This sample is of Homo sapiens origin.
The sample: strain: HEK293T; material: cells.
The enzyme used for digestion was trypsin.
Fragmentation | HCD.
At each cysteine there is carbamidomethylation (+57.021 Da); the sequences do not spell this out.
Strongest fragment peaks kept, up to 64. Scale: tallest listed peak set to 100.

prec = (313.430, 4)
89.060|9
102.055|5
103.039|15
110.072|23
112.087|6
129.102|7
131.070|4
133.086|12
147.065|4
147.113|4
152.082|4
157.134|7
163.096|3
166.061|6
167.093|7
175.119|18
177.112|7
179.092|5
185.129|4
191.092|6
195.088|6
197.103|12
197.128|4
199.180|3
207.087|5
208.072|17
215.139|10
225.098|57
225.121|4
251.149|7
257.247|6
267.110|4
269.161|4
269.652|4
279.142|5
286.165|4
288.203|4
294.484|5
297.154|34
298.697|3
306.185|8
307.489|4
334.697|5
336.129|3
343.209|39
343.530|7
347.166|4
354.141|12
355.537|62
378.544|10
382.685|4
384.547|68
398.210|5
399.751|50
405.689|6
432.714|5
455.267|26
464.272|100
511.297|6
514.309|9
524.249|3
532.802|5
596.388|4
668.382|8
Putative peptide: VSHELGPSLRR
ID confidence: near certain
PTMs: none | Elemental formula: C53H91N19O16 | Calculated monoisotopic mass: 1249.6891 Da | Explained intensity: 65% | Taxon: Homo sapiens
Assignments:
89.060|9 "?"
102.055|5 "immonium E"
103.039|15 "?"
110.072|23 "immonium H"
112.087|6 "immonium R-NH3"
129.102|7 "?"
131.070|4 "?"
133.086|12 "?"
147.065|4 "?"
147.113|4 "?"
152.082|4 "?"
157.134|7 "?"
163.096|3 "?"
166.061|6 "?"
167.093|7 "?"
175.119|18 "y1"
177.112|7 "?"
179.092|5 "?"
185.129|4 "?"
191.092|6 "?"
195.088|6 "?"
197.103|12 "internal SH-CO"
197.128|4 "?"
199.180|3 "?"
207.087|5 "internal SH-H2O"
208.072|17 "?"
215.139|10 "?"
225.098|57 "internal SH"
225.121|4 "?"
251.149|7 "?"
257.247|6 "?"
267.110|4 "internal HE"
269.161|4 "?"
269.652|4 "?"
279.142|5 "?"
286.165|4 "?"
288.203|4 "?"
294.484|5 "?"
297.154|34 "?"
298.697|3 "?"
306.185|8 "y5-NH3(2+)"
307.489|4 "?"
334.697|5 "y6-NH3(2+)"
336.129|3 "internal SHE-H2O"
343.209|39 "y6(2+)"
343.530|7 "?"
347.166|4 "?"
354.141|12 "internal SHE"
355.537|62 "y9(3+)"
378.544|10 "?"
382.685|4 "?"
384.547|68 "y10(3+)"
398.210|5 "?"
399.751|50 "y7(2+)"
405.689|6 "?"
432.714|5 "?"
455.267|26 "y8-H2O(2+)"
464.272|100 "y8(2+)"
511.297|6 "?"
514.309|9 "y4-NH3"
524.249|3 "?"
532.802|5 "y9(2+)"
596.388|4 "?"
668.382|8 "y6-NH3"